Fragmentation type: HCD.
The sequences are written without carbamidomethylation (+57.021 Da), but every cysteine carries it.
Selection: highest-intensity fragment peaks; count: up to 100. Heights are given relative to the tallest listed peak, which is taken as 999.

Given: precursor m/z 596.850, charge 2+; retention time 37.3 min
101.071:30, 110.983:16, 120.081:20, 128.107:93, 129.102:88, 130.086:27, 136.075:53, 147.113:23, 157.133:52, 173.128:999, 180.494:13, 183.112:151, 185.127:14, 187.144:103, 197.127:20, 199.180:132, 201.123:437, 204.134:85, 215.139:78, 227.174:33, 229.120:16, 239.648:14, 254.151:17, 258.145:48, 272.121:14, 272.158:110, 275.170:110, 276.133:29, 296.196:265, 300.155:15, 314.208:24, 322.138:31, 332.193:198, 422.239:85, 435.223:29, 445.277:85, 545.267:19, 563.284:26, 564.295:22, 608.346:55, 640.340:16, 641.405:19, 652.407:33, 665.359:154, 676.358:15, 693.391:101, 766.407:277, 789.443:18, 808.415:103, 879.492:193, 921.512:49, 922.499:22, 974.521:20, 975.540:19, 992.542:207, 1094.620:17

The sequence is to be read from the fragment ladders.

The precursor appears at m/z 596.850 with charge 2+; its neutral mass is 1191.685 Da.

y ladder as read from the C-terminus, with water plus a proton (19.018) as the base:
y1 147.113: +128.095 = K
y2 204.134: +57.021 = G
y3 275.170: +71.036 = A
y4 332.193: +57.023 = G
y5 445.277: +113.084 = L/I
y6 608.346: +163.069 = Y
y7 665.359: +57.013 = G
y8 766.407: +101.048 = T
y9 879.492: +113.085 = L/I
Last y ion to MH+: 313.20 = a stretch of undetermined residues

b ladder as read from the N-terminus, with a proton (1.007) as the base:
b2 201.123: +200.116 = a gap that fits L/I + S, or T + V (order open)
b3 314.208: +113.085 = L/I

From these steps alone: [200.116 Da]LLTGYLGAGK. Leu and Ile weigh the same, so both are written L.

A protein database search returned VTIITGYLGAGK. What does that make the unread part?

- VT: calculated 200.116, observed 200.116
Its calculated mass is 1191.686 Da, and the precursor gives 1191.685.

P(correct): 99%
Fragment annotation: y1-18 (129.102) | y1-17 (130.086) | imm(Y) (136.075) | y1 (147.113) | a2 (173.128) | b2-18 (183.112) | internal-TI-28 (187.144) | internal-TI-18 (197.127) | internal-II-28 (199.180) | b2 (201.123) | y2 (204.134) | internal-TI (215.139) | internal-II (227.174) | internal-ITG-18 (254.151) | y3-17 (258.145) | internal-ITG (272.158) | y3 (275.170) | b3-18 (296.196) | b3 (314.208) | internal-TGY (322.138) | y4 (332.193) | internal-ITGY (435.223) | y5 (445.277) | y6 (608.346) | y7 (665.359) | y8 (766.407) | y9 (879.492) | y10-17 (975.540)